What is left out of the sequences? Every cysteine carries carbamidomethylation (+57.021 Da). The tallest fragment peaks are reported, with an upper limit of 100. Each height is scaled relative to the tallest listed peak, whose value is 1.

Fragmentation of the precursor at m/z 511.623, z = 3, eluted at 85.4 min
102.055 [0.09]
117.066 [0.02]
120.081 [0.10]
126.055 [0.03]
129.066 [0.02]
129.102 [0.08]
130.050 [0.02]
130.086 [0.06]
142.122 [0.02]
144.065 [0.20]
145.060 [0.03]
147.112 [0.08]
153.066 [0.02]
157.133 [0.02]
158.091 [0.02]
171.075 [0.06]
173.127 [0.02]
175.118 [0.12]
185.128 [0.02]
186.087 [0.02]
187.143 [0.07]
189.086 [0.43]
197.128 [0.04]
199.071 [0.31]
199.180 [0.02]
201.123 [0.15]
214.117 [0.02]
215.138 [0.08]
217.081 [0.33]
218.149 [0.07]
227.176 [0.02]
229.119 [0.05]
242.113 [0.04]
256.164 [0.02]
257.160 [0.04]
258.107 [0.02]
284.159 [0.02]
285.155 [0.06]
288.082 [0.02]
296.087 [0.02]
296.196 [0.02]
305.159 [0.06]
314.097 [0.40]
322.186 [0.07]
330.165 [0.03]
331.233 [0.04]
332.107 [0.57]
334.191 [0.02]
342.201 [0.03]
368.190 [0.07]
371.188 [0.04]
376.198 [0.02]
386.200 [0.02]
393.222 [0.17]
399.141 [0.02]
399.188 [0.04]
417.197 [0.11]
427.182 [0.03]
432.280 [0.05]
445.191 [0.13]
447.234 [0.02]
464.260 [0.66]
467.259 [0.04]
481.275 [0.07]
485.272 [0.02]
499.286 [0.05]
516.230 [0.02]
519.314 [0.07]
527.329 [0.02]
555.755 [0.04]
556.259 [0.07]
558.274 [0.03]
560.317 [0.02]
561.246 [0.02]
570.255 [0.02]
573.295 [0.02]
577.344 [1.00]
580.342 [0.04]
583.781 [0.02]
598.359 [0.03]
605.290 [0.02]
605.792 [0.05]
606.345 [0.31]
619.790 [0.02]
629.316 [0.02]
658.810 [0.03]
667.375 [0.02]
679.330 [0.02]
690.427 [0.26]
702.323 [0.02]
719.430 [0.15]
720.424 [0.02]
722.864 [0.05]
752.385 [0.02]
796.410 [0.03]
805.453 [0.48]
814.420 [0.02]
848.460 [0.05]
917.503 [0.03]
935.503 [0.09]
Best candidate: LTVGGAVSELSSTIAK (99%)
Mods: none
Calculated monoisotopic mass: 1531.8457 Da
Bonds covered: 10 of 15
Measured neutral mass: 1531.847 Da
Interpreted peaks: 606.345 -> y_6, 201.123 -> y_2-NH3, 719.430 -> y_7, 935.503 -> y_9, 102.055 -> imm. E, 129.102 -> y_1-H2O, 215.138 -> b_2, 147.112 -> y_1, 519.314 -> y_5, 187.143 -> a_2, 481.275 -> b_6-H2O, 218.149 -> y_2, 130.086 -> y_1-NH3, 432.280 -> y_4, 499.286 -> b_6, 580.342 -> b_7-H2O, 331.233 -> y_3, 197.128 -> b_2-H2O, 796.410 -> b_9-H2O, 598.359 -> b_7, 667.375 -> b_8-H2O, 296.196 -> b_3-H2O, 814.420 -> b_9
Probable second peptide in the scan: DTDILAAFR, charge 2, m/z 511.27; its peaks: 175.118 -> y_1, 217.081 -> b_2, 322.186 -> y_2, 332.107 -> b_3, 393.222 -> y_3, 445.191 -> b_4, 464.260 -> y_4, 558.274 -> b_5, 577.344 -> y_5, 629.316 -> b_6, 690.427 -> y_6, 805.453 -> y_7

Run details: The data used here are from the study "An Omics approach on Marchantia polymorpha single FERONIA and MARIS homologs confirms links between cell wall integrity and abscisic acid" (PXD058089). The sample under study is from Marchantia polymorpha. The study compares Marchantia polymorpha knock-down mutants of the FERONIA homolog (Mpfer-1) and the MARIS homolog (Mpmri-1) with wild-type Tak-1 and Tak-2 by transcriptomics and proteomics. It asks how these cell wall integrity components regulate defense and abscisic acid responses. Conditions of this sample: run type: fraction series; material: thallus with rhizoids; pooled conditions: Tak-1, Tak-2, Mpfer-1, Mpmri-1; extract: strong cation exchange fractionation; fraction: SCX fraction 6. Digestion enzyme: trypsin. For these measurements the instrument was Q Exactive Plus and fragmentation was done by HCD.